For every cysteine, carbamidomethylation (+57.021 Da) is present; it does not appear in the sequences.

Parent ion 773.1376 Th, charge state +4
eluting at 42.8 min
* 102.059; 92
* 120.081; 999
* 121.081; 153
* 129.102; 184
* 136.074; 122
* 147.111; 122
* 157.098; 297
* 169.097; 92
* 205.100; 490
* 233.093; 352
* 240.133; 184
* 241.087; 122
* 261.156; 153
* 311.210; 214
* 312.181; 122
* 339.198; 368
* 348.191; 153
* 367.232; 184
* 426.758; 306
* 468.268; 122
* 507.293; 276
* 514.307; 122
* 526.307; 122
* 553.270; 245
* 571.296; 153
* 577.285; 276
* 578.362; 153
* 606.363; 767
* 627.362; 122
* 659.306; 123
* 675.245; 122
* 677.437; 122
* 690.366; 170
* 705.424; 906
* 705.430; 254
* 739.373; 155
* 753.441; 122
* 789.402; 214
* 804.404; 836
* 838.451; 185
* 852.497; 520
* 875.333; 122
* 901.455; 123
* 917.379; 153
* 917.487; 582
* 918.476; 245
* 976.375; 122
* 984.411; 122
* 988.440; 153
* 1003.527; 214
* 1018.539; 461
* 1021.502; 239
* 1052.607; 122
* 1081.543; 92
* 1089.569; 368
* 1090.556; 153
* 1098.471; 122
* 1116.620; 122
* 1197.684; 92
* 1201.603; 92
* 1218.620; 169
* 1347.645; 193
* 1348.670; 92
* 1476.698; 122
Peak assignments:
- 147.11: y1 +K
- 261.16: y2 +N
- 577.29: y5 +NAM
- 690.37: y6 +L
- 804.40: y7 +N
- 917.49: y8 +L
- 1018.54: y9 +T
- 1089.57: y10 +A
- 1218.62: y11 +E
- 1347.65: y12 +E
- 1476.70: y13 +E
- 233.09: b2 +TM
- 571.30: b6
- 739.37: b8 +PA
- 838.45: b9 +V
- 1197.68: b12 +VFL
- 129.10: y1-18
- 1201.60: y11-17
- 553.27: b6-18
- 205.10: a2
- 169.10: internal PA
- 240.13: internal PAA
- 348.19: internal FLS
- 367.23: internal VPAV
- 507.29: internal PAAVPA
- 514.31: internal PAVVF
- 120.08: F immonium
Top hit: TMPAAVPAVVFLSGGQSEEEATLNLNAMNK - 0.99
Mods: none | Theoretical neutral mass: 3088.5209 Da | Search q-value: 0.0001 | Protein's organism: Actinidia chinensis | Residues the ladder does not order: T1-M2, P3-V6, P7-A8, V10-L12, S13-S17, N26-M28

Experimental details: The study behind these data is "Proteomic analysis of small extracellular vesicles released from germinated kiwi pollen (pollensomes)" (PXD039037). The sample was prepared from Actinidia chinensis. Sample conditions: material: extracellular vesicles from pollen; treatment: germinated pollen; medium: germination medium (10% sucrose, boric acid, calcium nitrate). Proteins were subjected to digestion with trypsin. For these measurements the instrument was TripleTOF 6600.